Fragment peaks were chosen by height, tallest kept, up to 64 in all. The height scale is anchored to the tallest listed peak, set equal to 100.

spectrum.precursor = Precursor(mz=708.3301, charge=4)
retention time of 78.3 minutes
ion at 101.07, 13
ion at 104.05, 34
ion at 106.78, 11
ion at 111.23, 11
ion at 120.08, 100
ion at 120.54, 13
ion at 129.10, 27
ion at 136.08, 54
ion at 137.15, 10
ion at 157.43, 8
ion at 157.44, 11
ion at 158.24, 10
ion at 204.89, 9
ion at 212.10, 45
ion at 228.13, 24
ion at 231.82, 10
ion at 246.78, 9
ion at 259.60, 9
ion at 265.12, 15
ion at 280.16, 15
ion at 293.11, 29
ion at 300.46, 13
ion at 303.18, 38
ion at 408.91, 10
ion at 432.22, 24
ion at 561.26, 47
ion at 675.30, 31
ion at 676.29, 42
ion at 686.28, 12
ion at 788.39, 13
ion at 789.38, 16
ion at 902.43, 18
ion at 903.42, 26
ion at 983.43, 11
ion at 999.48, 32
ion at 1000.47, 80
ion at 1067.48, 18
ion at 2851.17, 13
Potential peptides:
1. FN(+0.98)KDQQSAFYEILNMPNLN(+0.98)EEQR - 50%
2. FNKDQQ(+0.98)SAFYEILNMPNLN(+0.98)EEQR - 10%
3. FNKDQ(+0.98)QSAFYEILNMPNLN(+0.98)EEQR - 10%
4. FN(+0.98)KDQQSAFYEILNMPN(+0.98)LNEEQR - 5%
The doubt is over which residue is modified.
Observed mass: 2829.291 Da
Peak labels (best match): 120.08 = Imm-F, 1000.47 = y8, 136.08 = Imm-Y, 561.26 = y4, 212.10 = internal-PN, 676.29 = y5, 303.18 = y2, 104.05 = Imm-M, 293.11 = internal-YE, 903.42 = y7, 432.22 = y3, 228.13 = internal-LN, 1067.48 = b9, 789.38 = y6, 265.12 = internal-YE-CO, 101.07 = Imm-Q, 983.43 = y8-NH3

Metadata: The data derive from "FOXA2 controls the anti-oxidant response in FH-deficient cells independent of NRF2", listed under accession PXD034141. Sample organism: Mus musculus. The sample: strain: Fh1-/- clone 1 cell line; material: cells; genotype: Fh1 knockout; treatment: normal IgG pull-down; time: 48 hours culture; extract: RIME immunoprecipitation, on-bead tryptic digest. The proteins underwent trypsin digestion. Acquired on Q Exactive HF with HCD.